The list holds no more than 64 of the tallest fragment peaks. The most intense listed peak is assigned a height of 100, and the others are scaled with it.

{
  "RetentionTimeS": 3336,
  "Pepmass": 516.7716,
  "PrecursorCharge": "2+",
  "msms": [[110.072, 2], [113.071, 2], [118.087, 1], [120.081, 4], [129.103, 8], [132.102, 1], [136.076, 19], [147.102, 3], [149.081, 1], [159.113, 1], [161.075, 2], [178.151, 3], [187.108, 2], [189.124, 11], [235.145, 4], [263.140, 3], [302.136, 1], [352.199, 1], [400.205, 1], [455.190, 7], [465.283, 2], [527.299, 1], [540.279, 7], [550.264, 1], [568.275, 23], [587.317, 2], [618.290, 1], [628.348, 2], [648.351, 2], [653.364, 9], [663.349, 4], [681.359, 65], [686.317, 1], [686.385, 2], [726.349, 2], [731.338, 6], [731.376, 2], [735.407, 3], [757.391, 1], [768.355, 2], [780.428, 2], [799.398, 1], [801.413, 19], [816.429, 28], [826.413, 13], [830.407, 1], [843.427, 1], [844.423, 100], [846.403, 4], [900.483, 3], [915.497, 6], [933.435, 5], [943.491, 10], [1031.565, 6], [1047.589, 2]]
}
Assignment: SETHLLYVA (confident, 99%)
Formula: C47H73N11O15
Explained intensity: 75%
Backbone bonds with an ion: 5 of 8
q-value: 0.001
From protein: Acylamino-acid-releasing enzyme (APEH, P13798)
Species: Homo sapiens
Observed mass: 1031.529 Da
Assignments: 189.124 (y2) | 455.190 (b4) | 568.275 (b5) | 681.359 (b6) | 844.423 (b7) | 943.491 (b8) | 550.264 (b5-H2O) | 663.349 (b6-H2O) | 826.413 (b7-H2O) | 540.279 (a5) | 653.364 (a6) | 816.429 (a7) | 915.497 (a8) | 235.145 (int. YV-CO) | 263.140 (int. YV) | 352.199 (int. THL) | 465.283 (int. THLL) | 527.299 (int. HLLY) | 110.072 (immonium H) | 136.076 (immonium Y)

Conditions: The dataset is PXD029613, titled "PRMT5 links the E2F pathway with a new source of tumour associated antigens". The sample was prepared from Homo sapiens. The sample: strain: HCT116; material: colon cancer cells. These peptides were analyzed without prior protease digestion. MS instrument: Orbitrap Fusion Lumos.